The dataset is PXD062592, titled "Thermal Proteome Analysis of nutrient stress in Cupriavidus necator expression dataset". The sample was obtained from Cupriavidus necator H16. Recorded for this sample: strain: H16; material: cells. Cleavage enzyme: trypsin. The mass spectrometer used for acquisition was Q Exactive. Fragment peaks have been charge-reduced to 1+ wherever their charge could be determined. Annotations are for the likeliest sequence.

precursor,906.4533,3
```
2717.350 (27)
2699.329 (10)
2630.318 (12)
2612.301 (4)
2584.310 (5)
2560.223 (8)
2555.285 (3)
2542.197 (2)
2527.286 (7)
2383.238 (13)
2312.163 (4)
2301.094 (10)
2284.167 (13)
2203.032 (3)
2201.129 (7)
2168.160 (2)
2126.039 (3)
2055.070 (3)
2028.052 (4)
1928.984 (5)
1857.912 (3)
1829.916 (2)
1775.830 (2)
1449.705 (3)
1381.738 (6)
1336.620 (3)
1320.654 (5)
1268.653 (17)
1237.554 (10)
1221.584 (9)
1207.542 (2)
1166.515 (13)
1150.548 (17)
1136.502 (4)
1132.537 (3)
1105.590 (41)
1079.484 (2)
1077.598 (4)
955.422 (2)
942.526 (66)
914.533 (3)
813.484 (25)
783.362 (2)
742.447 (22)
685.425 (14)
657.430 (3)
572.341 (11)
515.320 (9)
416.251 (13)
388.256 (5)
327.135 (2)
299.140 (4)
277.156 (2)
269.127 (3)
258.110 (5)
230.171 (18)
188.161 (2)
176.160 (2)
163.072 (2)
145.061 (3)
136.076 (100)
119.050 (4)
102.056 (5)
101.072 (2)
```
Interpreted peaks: none made
Putative peptide: no reliable match
Observed mass: 2716.338 Da